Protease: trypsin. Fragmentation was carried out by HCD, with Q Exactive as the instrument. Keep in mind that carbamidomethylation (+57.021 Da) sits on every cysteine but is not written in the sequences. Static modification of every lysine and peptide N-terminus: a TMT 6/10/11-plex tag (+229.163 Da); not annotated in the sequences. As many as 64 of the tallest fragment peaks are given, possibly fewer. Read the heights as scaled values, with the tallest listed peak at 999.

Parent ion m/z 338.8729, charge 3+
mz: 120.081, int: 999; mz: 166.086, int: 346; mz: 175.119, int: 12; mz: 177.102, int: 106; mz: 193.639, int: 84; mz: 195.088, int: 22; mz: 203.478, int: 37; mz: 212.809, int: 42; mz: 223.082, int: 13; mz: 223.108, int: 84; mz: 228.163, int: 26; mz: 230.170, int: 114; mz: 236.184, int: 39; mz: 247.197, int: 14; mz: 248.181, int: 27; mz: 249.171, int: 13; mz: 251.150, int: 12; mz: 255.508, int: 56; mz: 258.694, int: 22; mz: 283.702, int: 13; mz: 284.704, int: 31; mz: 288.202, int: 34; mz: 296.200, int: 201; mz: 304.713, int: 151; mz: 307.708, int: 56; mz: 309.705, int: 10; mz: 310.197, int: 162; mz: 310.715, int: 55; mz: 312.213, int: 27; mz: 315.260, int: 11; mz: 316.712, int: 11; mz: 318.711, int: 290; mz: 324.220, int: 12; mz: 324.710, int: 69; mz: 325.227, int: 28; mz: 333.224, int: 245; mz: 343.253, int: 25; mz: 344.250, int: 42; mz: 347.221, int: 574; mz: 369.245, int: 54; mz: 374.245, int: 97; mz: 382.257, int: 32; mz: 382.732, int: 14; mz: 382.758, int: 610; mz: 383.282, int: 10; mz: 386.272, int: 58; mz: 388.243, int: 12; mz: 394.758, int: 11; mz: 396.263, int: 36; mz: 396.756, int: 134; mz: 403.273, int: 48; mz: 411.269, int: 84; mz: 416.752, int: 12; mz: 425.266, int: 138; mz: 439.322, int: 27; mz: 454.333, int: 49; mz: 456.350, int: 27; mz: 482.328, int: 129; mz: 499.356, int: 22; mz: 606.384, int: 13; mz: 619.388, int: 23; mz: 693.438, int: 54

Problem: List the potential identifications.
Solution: RIHGVGF - confident, 98%

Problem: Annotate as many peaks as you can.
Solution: 120.081 [immonium F], 166.086 [y1], 193.639 [b1++], 195.088 [int HG], 223.108 [y2], 230.170 [whole tag], 251.150 [int IH], 309.705 [b3-H2O++], 310.197 [b3-NH3++], 318.711 [b3++], 347.221 [b4++], 386.272 [b1], 388.243 [b5-NH3++], 396.756 [b5++], 416.752 [b6-NH3++], 425.266 [b6++], 482.328 [b2-NH3], 499.356 [b2], 619.388 [b3-NH3], 693.438 [b4]

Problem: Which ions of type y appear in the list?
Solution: y1 and y2.

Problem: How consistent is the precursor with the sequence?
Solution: Taking 338.8731 as the calculated m/z, the error equals -0.5 ppm.